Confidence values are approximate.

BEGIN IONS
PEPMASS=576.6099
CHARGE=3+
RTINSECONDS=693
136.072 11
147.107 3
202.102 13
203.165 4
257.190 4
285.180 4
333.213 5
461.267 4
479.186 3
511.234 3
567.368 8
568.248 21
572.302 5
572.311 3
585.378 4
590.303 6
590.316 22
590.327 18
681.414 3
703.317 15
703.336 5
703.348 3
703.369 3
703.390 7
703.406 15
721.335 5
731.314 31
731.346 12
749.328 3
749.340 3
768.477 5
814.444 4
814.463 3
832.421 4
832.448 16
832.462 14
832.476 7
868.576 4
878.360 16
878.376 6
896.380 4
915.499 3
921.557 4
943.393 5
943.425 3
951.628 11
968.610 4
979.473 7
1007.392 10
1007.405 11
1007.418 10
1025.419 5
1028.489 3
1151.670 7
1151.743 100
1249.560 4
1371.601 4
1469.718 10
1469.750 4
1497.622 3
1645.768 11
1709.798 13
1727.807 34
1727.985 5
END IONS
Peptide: EENRGYM(+15.99)EIEQSVK, 0.99
Mods: oxidation on M7
Molecular formula: C71H114N20O28S
Monoisotopic mass: 1726.7832 Da
Matched intensity: 38%
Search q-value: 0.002
Taxon: Homo sapiens
Precursor neutral mass: 1726.808 Da
Residues the ladder does not order: N3-Y6, S12-V13
What each peak is: 147.107: y_1, 333.213: y_3, 461.267: y_4, 590.316: y_5, 703.406: y_6, 832.448: y_7, 979.473: y_8, 1469.718: y_12, 749.328: b_6, 896.380: b_7, 1025.419: b_8, 572.302: y_5-H2O, 814.444: y_7-H2O, 511.234: b_4-H2O, 568.248: b_5-H2O, 731.314: b_6-H2O, 878.360: b_7-H2O, 1007.392: b_8-H2O, 1249.560: b_10-H2O, 721.335: a_6, 1727.807: p

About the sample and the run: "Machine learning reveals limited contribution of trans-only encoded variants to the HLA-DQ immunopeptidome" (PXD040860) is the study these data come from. The origin of the sample is Homo sapiens. Conditions of this sample: run type: fraction series; strain: IHW09061; material: HLA-homozygous B lymphoblastoid cells; medium: RPMI with 15% fetal bovine serum and sodium pyruvate; extract: HLA-DQ-bound peptides (SPVL3 antibody affinity eluate); fraction: RP-HPLC fraction 19. Peptides analyzed as is, no protease digest. Measurements were performed with TripleTOF 5600 as the instrument.